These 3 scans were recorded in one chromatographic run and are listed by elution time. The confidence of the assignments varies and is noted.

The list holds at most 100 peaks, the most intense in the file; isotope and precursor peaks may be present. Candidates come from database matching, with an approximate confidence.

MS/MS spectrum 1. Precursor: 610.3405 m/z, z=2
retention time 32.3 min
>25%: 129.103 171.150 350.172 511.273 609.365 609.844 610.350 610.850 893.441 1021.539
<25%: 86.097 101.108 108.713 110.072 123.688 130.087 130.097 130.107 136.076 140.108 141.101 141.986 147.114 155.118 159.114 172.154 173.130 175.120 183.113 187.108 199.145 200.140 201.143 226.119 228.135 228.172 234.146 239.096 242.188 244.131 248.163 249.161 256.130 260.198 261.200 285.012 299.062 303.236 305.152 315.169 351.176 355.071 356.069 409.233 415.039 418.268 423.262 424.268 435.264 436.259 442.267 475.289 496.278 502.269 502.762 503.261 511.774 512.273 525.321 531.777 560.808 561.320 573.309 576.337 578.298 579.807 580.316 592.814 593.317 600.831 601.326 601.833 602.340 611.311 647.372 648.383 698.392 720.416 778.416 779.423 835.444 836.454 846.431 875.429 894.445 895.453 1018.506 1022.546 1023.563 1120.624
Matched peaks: y1 (147.114) | y2 (234.146) | y3 (418.268) | y4 (475.289) | y5 (576.337) | y6 (647.372) | y7 (778.416) | y8 (893.441) | y9 (1021.539) | y9 2+ (511.273) | y10 2+ (560.808) | b2 (199.145) | b4 (442.267) | b5 (573.309) | y1-H2O (129.103) | y1-NH3 (130.087) | y8-H2O (875.429) | y9-H2O 2+ (502.269) | y9-NH3 2+ (502.762) | a2 (171.150) | int VK (228.172) | int KD (244.131) | imm. K (101.108) | y1-H2O isotope (130.107) | a2 isotope (172.154) | y9-NH3 2+ isotope (503.261) | y9 2+ isotope (511.774) | y9 2+ 2nd isotope (512.273) | y7 isotope (779.423) | y8 isotope (894.445) | y8 2nd isotope (895.453) | y9 isotope (1022.546)
Peptide matches:
#1 VVKDMATGK[Propionyl]SK (probable, 90%)

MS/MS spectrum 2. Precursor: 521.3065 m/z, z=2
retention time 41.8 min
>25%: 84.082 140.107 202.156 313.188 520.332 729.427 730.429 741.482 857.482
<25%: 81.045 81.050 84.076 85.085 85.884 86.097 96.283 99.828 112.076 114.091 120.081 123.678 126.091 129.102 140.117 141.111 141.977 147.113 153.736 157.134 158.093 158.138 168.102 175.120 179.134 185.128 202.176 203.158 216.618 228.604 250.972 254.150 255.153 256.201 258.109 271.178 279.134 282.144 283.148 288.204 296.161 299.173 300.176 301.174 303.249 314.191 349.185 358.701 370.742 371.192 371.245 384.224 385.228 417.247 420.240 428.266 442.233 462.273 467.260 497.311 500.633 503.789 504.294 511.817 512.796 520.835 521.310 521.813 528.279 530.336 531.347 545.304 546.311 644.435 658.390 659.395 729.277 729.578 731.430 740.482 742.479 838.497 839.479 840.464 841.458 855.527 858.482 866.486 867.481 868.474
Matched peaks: y1 (175.120) | y2 (288.204) | y3 (417.247) | y4 (545.304) | y5 (658.390) | y6 (729.427) | y7 (857.482) | b2 (313.188) | b3 (384.224) | b4 (497.311) | y1-NH3 (158.093) | y2-NH3 (271.178) | y4-NH3 (528.279) | y7-H2O (839.479) | y7-NH3 (840.464) | y7-H2O 2+ (420.240) | b2-NH3 (296.161) | a1 (157.134) | prec-NH3 2+ (512.796) | prec 2+ (521.310) | int AI (185.128) | int QE (258.109) | int IQE (371.192) | int AIQE (442.233) | imm. L/I (86.097) | a1 isotope (158.138) | b2 isotope (314.191) | b3 isotope (385.228) | prec 2+ isotope (521.813) | y4 isotope (546.311) | y5 isotope (659.395) | y6 isotope (730.429) | y6 2nd isotope (731.430) | y7 isotope (858.482)
Peptide matches:
#1 K[Propionyl]QAIQELR (favoured, 80%)
#2 [Propionyl]-KQAIQELR (outside chance, 10%)
The fragments leave the site open.

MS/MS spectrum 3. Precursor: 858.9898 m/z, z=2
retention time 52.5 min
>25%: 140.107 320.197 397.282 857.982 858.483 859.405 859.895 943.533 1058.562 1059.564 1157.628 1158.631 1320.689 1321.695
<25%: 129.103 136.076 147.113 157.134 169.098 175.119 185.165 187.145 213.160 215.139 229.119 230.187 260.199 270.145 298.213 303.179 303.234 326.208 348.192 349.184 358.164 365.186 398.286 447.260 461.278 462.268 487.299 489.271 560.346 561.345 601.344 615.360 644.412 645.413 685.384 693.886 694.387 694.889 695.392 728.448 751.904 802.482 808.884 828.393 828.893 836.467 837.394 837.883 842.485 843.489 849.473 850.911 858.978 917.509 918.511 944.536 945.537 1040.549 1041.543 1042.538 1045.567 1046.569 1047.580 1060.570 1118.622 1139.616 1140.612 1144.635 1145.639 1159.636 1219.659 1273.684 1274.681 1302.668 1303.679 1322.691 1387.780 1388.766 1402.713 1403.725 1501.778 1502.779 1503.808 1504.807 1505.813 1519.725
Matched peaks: y1 (175.119) | y2 (303.179) | y3 (487.299) | y4 (615.360) | y5 (728.448) | y6 (842.485) | y7 (943.533) | y8 (1058.562) | y9 (1157.628) | y10 (1320.689) | y11 (1504.807) | b2 (213.160) | b3 (397.282) | b4 (560.346) | y8-H2O (1040.549) | y8-NH3 (1041.543) | y9-H2O (1139.616) | y9-NH3 (1140.612) | a2 (185.165) | int LK[Propionyl] (298.213) | int K[Propionyl]Y-CO (320.197) | int K[Propionyl]Y (348.192) | int K[Propionyl]YV (447.260) | int LK[Propionyl]Y (461.278) | imm. Y (136.076) | b3 isotope (398.286) | b4 isotope (561.345) | y6 isotope (843.489) | y7 isotope (944.536) | y7 2nd isotope (945.537) | y8-NH3 isotope (1042.538) | y8 isotope (1059.564) | y8 2nd isotope (1060.570) | y9 isotope (1158.631) | y9 2nd isotope (1159.636) | y10 isotope (1321.695) | y10 2nd isotope (1322.691) | y11 isotope (1505.813)
Peptide matches:
#1 VLK[Propionyl]YVDTNLQK[Propionyl]QR (probable, 90%)

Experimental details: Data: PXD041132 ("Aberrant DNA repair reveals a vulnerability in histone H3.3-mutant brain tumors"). Sampled organism(s): Homo sapiens. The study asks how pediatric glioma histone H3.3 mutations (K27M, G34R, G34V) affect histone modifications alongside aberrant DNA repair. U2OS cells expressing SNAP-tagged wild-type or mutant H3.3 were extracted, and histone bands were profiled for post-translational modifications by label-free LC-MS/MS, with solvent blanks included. The sample: strain: U2OS; material: cells (histone gel bands from total extract). The proteins had been digested by trypsin. MS/MS on Q Exactive HF, fragmentation by HCD.